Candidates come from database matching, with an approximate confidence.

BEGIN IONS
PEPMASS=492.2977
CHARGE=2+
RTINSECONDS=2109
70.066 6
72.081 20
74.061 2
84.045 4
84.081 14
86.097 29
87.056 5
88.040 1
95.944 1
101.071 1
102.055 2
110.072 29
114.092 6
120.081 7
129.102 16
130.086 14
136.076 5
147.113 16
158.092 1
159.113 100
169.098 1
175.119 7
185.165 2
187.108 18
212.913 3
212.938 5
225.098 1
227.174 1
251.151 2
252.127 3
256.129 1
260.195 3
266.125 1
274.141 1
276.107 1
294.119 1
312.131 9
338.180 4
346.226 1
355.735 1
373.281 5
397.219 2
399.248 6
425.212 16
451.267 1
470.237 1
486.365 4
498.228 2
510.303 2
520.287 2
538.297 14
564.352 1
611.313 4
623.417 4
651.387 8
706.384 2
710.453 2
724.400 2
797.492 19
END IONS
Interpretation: SVSSHLLLK
Probability: 0.99
Chemical formula: C44H78N12O13 | Calculated monoisotopic mass: 982.5811 Da | Cleavages seen: 7 of 8 | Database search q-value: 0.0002 | Residues the ladder does not order: S1-V2
Peaks accounted for:
147.113 → y1
260.195 → y2
373.281 → y3
486.365 → y4
623.417 → y5
710.453 → y6
355.735 → y6^2+
797.492 → y7
399.248 → y7^2+
187.108 → b2
274.141 → b3
498.228 → b5
611.313 → b6
724.400 → b7
129.102 → y1-H2O
130.086 → y1-NH3
169.098 → b2-H2O
256.129 → b3-H2O
706.384 → b7-H2O
159.113 → a2
470.237 → a5
225.098 → SH internal
227.174 → LL internal
251.151 → HL internal
294.119 → SSH-H2O internal
312.131 → SSH internal
338.180 → SHL internal
425.212 → SSHL internal
451.267 → SHLL internal
72.081 → Imm-V
84.081 → Imm-K-NH3
86.097 → Imm-L/I
110.072 → Imm-H

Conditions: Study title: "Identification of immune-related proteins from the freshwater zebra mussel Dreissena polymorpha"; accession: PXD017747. The sample comes from Dreissena polymorpha. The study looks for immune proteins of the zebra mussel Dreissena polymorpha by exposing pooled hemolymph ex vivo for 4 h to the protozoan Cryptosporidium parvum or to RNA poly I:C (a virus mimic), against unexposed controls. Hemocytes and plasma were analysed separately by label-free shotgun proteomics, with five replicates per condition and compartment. The digesting enzyme was trypsin. Mass spectrometer used: Q Exactive HF.